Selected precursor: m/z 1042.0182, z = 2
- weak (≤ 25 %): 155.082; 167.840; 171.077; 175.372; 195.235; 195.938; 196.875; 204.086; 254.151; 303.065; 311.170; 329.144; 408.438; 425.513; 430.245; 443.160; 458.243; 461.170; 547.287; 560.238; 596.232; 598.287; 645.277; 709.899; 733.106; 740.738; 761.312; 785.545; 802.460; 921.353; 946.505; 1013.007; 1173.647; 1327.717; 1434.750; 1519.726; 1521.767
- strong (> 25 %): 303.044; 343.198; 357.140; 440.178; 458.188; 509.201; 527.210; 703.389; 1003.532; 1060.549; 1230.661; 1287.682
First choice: QSSATSSFGGLGGGSVRFGPGVA - 0.99
Molecular formula: C89H139N27O31
Calculated mass: 2082.0130 Da
Backbone bonds with an ion: 11 of 22
Protein: Keratin, type I cytoskeletal 19 (KRT19, P08727)
Position in protein: 8-30
Taxon: Homo sapiens
Observed mass: 2082.022 Da
Peptide ends: one end was not made by the enzyme
Fragment ions:
y(4) 343.198
y(6) 547.287
y(7) 703.389
y(8) 802.460
y(10) 946.505
y(11) 1003.532
y(12) 1060.549
y(13) 1173.647
y(14) 1230.661
y(15) 1287.682
y(16) 1434.750
b(4)-NH3 357.140
b(5)-NH3 458.188
b(17)-NH3 1519.726
int GP 155.082
int PGV 254.151
int GPGV 311.170

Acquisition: The sample was sourced from Homo sapiens. Sample details: material: organoid conditioned medium; treatment: forskolin; dose: 10 µM; time: 24 h secretion after 5 days differentiation; extract: 10 kDa filtrate, endogenous peptides. The enzyme used for digestion was trypsin. Mass spectrometer: Q Exactive HF. Fragmentation method: HCD.